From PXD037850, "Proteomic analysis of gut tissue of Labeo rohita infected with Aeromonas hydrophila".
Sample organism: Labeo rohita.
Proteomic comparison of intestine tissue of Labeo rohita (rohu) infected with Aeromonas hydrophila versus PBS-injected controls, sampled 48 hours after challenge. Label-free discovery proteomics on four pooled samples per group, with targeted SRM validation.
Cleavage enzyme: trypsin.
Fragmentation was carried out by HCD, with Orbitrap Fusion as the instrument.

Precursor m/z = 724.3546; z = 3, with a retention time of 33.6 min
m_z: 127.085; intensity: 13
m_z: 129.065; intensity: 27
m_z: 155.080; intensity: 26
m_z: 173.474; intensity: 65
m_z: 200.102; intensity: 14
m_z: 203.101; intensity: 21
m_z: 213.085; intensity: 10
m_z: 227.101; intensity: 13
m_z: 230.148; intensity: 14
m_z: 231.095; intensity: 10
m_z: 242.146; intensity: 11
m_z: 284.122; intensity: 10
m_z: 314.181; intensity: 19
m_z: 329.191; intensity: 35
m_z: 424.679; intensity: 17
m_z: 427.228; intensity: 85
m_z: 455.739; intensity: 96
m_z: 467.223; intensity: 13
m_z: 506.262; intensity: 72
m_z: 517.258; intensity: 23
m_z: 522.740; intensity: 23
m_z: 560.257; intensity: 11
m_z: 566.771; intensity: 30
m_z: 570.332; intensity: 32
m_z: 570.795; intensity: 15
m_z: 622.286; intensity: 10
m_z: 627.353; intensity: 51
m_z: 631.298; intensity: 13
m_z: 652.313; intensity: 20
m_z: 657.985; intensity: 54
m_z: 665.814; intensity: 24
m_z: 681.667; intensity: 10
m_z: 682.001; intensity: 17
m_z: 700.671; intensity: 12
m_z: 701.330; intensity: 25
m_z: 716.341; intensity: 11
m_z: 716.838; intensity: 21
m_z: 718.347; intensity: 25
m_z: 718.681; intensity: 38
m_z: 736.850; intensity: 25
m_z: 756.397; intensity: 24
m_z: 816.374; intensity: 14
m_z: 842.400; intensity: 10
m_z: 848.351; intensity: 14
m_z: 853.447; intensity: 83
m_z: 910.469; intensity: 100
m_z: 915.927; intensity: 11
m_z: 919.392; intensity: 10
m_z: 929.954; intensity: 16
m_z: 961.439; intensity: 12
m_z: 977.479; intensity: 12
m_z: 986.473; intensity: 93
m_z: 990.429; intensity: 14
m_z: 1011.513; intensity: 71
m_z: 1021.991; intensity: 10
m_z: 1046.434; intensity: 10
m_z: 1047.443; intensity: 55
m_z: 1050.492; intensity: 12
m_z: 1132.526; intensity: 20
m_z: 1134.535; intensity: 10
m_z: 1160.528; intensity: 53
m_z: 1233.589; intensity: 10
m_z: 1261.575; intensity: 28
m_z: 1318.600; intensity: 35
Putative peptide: AGAP(ox)GYRGDEGLTGPEGP(ox)KGPR (likely, 70%)
Assignments:
ion	m/z
y_9	910.469
y_9++	455.739
y_19++	986.473
y_8++	427.228
y_8	853.447
y_10++	506.262
y_10	1011.513
b_11	1047.443
y_19+++	657.985
b_12	1160.528
y_6	627.353
precursor-NH3+++	718.681
y_3	329.191
b_14	1318.600
y_5	570.332
b_13	1261.575
b_2	129.065
int GP	155.080
precursor-H2O+++	718.347
y_7	756.397
a_12	1132.526
y_6++	314.181
y_20+++ M+1	682.001
y_18++	929.954
b_10	990.429
b_3	200.102
int PE	227.101
int GP-CO	127.085
y_21+++	700.671
int P(ox)K	242.146
y_20+++	681.667
int GPE	284.122
y_20++	1021.991
b_13-H2O++	622.286